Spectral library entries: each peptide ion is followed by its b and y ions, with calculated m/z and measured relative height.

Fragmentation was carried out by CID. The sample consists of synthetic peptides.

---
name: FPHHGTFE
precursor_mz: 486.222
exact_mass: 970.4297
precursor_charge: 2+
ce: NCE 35
masses: [148.060,245.128,260.127,288.638,295.129,295.632,339.161,364.162,382.187,396.177,412.696,453.198,519.246,576.268,590.257,677.315,727.316,824.384]
heights: [900,1600,100,400,3000,400,500,6201,1100,300,9999,300,800,300,1700,2099,2300,2400]
ann: ["y1","b2","b4++","b5++","y2","y5++","b6++","y6++","b3","y3","b7++","y4","b4","b5","y5","b6","y6","b7"]

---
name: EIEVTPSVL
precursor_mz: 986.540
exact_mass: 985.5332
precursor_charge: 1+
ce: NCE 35
masses: [372.177,415.255,471.245,516.303,572.293,615.371,669.345,744.414,756.377,855.446]
heights: [200,5600,300,1899,2600,500,200,400,900,9999]
ann: ["b3","y4","b4","y5","b5","y6","b6","y7","b7","b8"]

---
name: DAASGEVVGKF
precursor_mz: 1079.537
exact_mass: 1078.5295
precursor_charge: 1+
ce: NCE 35
masses: [345.140,351.203,402.162,450.271,531.205,549.340,630.273,678.382,729.341,735.404,786.363,822.436,893.473,914.458,964.510]
heights: [1200,900,200,3999,4099,3300,9999,900,9999,2099,4199,3798,3501,2099,9501]
ann: ["b4","y3","b5","y4","b6","y5","b7","y6","b8","y7","b9","y8","y9","b10","y10"]

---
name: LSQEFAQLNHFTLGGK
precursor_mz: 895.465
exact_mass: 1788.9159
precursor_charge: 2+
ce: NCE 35
masses: [261.156,329.182,374.240,437.233,458.225,475.287,584.791,605.293,622.356,658.325,666.857,676.330,708.849,731.378,759.415,765.391,793.902,795.407,804.389,822.412,838.923,873.458,917.473,986.542,1031.516,1114.600,1168.575,1185.637,1315.643,1332.706,1416.691,1461.749,1529.775,1586.796,1643.818]
heights: [244,244,488,244,488,1463,975,488,1586,488,610,488,244,1463,1830,366,9999,4023,854,732,2317,3779,975,2317,488,2073,1219,3901,2073,2561,1097,854,1463,610,244]
ann: ["y3","b3","y4","y8++","b4","y5","b10++","b5","y6","b11++","y12++","b6","b12++","y13++","y7","b13++","b14++","y14++","b7","b15++","y15++","y8","b8","y9","b9","y10","b10","y11","b11","y12","b12","y13","b13","b14","b15"]

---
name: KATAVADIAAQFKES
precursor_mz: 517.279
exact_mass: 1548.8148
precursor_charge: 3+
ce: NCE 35
masses: [200.139,235.092,319.661,355.179,363.187,372.224,385.724,390.698,421.243,447.240,456.761,471.293,510.256,542.330,594.325,638.314,657.357,658.372,709.352,722.893,770.441,780.389,841.478,912.515,1040.573,1187.642]
heights: [100,500,300,500,500,200,600,500,1899,200,1500,400,1000,100,700,1400,900,3401,1100,9999,1000,400,900,200,100,300]
ann: ["b2","y2","y5++","y6++","y3","b4","b8++","y7++","b9++","y8++","b10++","b5","y4","b6","b12++","y5","b7","b13++","y6","b14++","b8","y7","b9","b10","b11","b12"]

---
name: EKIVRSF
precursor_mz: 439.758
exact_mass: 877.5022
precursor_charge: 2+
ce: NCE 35
masses: [166.086,253.118,258.145,311.190,357.219,371.229,375.237,409.219,470.297,508.288,621.372,626.398,713.430,749.467]
heights: [900,600,800,200,1300,2099,3501,3798,300,4899,9999,200,500,100]
ann: ["y1","y2","b2","y5++","b6++","b3","y6++","y3","b4","y4","y5","b5","b6","y6"]

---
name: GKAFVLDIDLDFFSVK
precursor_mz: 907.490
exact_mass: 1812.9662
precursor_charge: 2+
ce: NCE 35
masses: [333.213,404.229,480.282,485.748,503.298,542.290,594.319,599.803,616.382,627.350,667.853,705.879,731.409,741.387,742.377,779.414,784.903,834.438,844.493,855.461,878.980,959.520,970.488,1072.604,1083.572,1187.631,1198.599,1311.683,1334.699,1410.751,1481.767,1557.820,1568.800,1628.857,1667.868]
heights: [430,538,323,860,2151,215,107,215,3117,2903,323,430,3117,215,1398,215,430,538,2903,3225,1720,1505,5590,968,5268,2258,8388,9999,645,3547,860,1936,430,2043,430]
ann: ["y3","b4","y4","y8++","b5","y9++","b11++","y10++","b6","y5","b12++","y12++","b7","b13++","y6","y13++","b14++","b15++","b8","y7","y15++","b9","y8","b10","y9","b11","y10","y11","b12","y12","b13","y13","b14","y14","b15"]

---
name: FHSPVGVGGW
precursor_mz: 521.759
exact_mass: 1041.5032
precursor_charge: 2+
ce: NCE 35
masses: [205.097,262.119,284.648,285.135,313.158,319.140,372.167,391.203,418.208,419.714,448.225,469.219,475.230,568.288,574.298,625.309,671.351,724.378,758.383,781.399,838.421]
heights: [4299,1200,200,600,100,5600,500,200,600,700,200,100,3401,3200,100,500,700,9999,300,1500,2900]
ann: ["y1","y2","b5++","b2","b6++","y3","b3","b8++","y4","b9++","y9++","b4","y5","b5","y6","b6","y7","b7","y8","b8","b9"]

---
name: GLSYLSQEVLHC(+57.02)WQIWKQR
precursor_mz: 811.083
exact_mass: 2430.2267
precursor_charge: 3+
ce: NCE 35
masses: [258.145,303.178,421.208,431.272,534.292,602.806,617.352,621.324,671.335,694.337,727.877,730.436,749.383,777.412,787.377,841.933,851.406,858.494,878.425,905.962,907.948,949.478,977.494,1000.988,1006.020,1044.574,1065.036,1087.552,1090.578,1129.065,1131.068,1227.637]
heights: [100,100,200,100,300,300,500,300,1800,200,1100,600,600,1100,700,700,200,300,200,1600,200,9999,200,500,4599,300,100,2400,300,200,3999,200]
ann: ["b3","y2","b4","y3","b5","y8++","y4","b6","y9++","b12++","y10++","y5","b7","y11++","b13++","y12++","b14++","y6","b8","y13++","b15++","y14++","b9","b16++","y15++","y7","b17++","y16++","b10","b18++","y17++","b11"]

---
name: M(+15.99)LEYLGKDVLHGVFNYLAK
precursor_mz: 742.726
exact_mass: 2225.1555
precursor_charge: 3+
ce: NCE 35
masses: [261.127,390.169,524.782,553.233,581.324,608.340,630.859,658.339,666.317,686.850,688.372,723.338,752.420,755.409,780.930,837.472,851.433,854.477,866.940,911.499,919.004,948.472,966.460,983.525,1005.014,1040.067,1040.532,1048.557,1065.529,1161.641,1178.613]
heights: [1177,2059,3530,882,882,588,2059,3530,1177,2059,1177,1765,294,2353,7060,5000,294,1471,882,7939,9999,1765,2353,8822,588,588,2353,2353,882,588,2059]
ann: ["b2","b3","y9++","b4","y10++","y5","y11++","b11++","b5","b12++","y12++","b6","y13++","y6","y14++","y15++","b7","y7","b15++","y8","y16++","b16++","b8","y17++","b17++","y18++","b18++","y9","b9","y10","b10"]

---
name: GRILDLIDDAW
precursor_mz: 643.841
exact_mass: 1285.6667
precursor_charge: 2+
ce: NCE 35
masses: [205.097,276.134,327.214,391.161,440.298,506.188,541.796,555.325,615.330,619.272,668.409,732.356,781.493,847.383,896.520,1011.547,1082.584]
heights: [2600,1100,300,500,1300,3000,2800,1100,500,1200,1800,500,7001,500,1100,1600,9999]
ann: ["y1","y2","b3","y3","b4","y4","b10++","b5","y10++","y5","b6","y6","b7","y7","b8","b9","b10"]

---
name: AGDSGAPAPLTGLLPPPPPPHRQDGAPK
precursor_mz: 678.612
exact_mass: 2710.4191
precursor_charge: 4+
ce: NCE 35
masses: [432.898,459.183,465.249,535.295,556.236,627.273,648.844,663.374,695.725,697.370,745.897,751.755,775.434,794.441,802.439,823.428,995.479,1108.563,1221.647]
heights: [200,300,200,300,300,200,500,100,100,600,9999,1200,100,200,300,100,300,1100,700]
ann: ["y12+++","b6","y13+++","y15+++","b7","b8","y12++","y19+++","y20+++","y13++","y14++","y22+++","y23+++","y24+++","y15++","b26+++","b12","b13","b14"]

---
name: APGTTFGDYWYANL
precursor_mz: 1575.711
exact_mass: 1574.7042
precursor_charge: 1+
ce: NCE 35
masses: [480.245,575.282,632.304,666.325,747.331,829.388,910.394,944.415,1001.436,1096.473,1148.505,1249.552,1259.537,1330.574,1350.600,1407.622,1444.617,1504.674]
heights: [200,500,300,500,5097,700,3798,300,300,5698,1400,1000,9999,7001,300,3300,9101,2500]
ann: ["y4","b6","b7","y5","b8","y6","b9","y7","y8","b10","y9","y10","b11","b12","y11","y12","b13","y13"]